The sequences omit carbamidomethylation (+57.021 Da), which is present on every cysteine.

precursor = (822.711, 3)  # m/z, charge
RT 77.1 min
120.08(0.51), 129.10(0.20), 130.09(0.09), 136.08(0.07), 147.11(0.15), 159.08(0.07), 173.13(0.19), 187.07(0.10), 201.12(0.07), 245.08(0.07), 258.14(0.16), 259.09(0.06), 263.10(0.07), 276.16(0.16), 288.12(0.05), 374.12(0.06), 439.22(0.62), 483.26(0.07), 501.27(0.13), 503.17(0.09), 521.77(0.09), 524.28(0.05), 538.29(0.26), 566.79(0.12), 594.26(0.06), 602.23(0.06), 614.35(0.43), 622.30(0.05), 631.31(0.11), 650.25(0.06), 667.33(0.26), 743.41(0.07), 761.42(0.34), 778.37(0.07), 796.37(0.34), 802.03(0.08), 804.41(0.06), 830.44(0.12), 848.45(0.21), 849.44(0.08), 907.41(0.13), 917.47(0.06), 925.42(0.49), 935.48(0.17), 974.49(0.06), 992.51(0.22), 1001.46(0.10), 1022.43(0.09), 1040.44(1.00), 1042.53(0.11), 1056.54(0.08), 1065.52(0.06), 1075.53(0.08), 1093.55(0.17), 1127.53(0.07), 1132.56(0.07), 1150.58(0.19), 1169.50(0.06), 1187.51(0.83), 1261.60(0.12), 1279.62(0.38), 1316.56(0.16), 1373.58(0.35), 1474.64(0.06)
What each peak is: 147.11 -> y1+ +K, 276.16 -> y2+ +E, 439.22 -> y3+ +Y, 538.29 -> y4+ +V, 667.33 -> y5+ +E, 796.37 -> y6+ +E, 925.42 -> y7+ +E, 1040.44 -> y8+ +D, 1187.51 -> y9+ +F, 594.26 -> y9++, 1316.56 -> y10+ +E, 1373.58 -> y11+ +G, 501.27 -> b5+, 614.35 -> b6+ +I, 761.42 -> b7+ +F, 848.45 -> b8+ +S, 935.48 -> b9+ +S, 992.51 -> b10+ +G, 1093.55 -> b11+ +T, 1150.58 -> b12+ +G, 1279.62 -> b13+ +E, 129.10 -> y1-H2O+, 130.09 -> y1-NH3+, 258.14 -> y2-H2O+, 778.37 -> y6-H2O+, 907.41 -> y7-H2O+, 1022.43 -> y8-H2O+, 483.26 -> b5-H2O+, 743.41 -> b7-H2O+, 830.44 -> b8-H2O+, 917.47 -> b9-H2O+, 974.49 -> b10-H2O+, 1075.53 -> b11-H2O+, 1132.56 -> b12-H2O+, 566.79 -> b12-H2O++, 1261.60 -> b13-H2O+, 631.31 -> b13-H2O++, 159.08 -> internal GT, 173.13 -> internal TV-CO, 187.07 -> internal GE, 201.12 -> internal TV, 245.08 -> internal DE, 259.09 -> internal EE, 263.10 -> internal FD, 288.12 -> internal TGE, 503.17 -> internal DEEE, 120.08 -> Imm-F, 136.08 -> Imm-Y
Matches:
* KTVGDIFSSGTGEFDEEEVYEK [secure]
Formula: C108H160N24O42; Theoretical neutral mass: 2465.1122 Da; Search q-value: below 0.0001; Observed mass: 2465.111 Da; Order not fixed by the main ion series: K1-D5

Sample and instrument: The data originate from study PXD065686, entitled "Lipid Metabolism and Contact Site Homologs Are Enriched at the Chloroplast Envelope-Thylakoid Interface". Sample organism: Lathyrus oleraceus. Conditions of this sample: material: chloroplast membrane fraction; extract: sucrose gradient membrane fraction, in-gel tryptic digest. Enzyme used for proteolysis: trypsin. These spectra were measured on Orbitrap Eclipse.